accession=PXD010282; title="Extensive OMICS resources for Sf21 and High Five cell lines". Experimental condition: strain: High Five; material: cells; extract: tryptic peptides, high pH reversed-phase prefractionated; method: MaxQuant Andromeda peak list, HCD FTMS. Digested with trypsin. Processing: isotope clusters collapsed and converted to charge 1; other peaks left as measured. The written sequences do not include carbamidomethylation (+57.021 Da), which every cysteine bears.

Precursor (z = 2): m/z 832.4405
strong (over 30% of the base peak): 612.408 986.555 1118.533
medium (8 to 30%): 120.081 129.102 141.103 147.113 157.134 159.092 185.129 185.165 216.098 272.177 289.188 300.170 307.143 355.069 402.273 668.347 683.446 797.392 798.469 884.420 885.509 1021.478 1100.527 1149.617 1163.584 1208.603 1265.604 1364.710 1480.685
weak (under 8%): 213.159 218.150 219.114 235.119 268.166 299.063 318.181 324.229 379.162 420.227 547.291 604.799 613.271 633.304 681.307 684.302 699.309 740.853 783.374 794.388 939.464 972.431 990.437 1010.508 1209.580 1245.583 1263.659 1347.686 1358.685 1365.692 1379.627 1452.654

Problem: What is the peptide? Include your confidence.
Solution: IWTNYTSN[Deamidated]APIIAAK
ID confidence: 0.99

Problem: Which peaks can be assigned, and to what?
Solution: 129.102 y(1)-H2O, 147.113 y(1), 159.092 immonium W, 218.150 y(2), 272.177 a(2), 289.188 y(3), 300.170 b(2), 324.229 internal PII, 379.162 internal TNY, 402.273 y(4), 612.408 y(6), 683.446 y(7), 798.469 y(8), 885.509 y(9), 986.555 y(10), 1149.617 y(11), 1245.583 b(11)-NH3, 1263.659 y(12), 1347.686 y(13)-NH3, 1364.710 y(13)

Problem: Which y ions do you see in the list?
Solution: y1, y2, y3, y4, y6, y7, y8, y9, y10, y11, y12 and y13.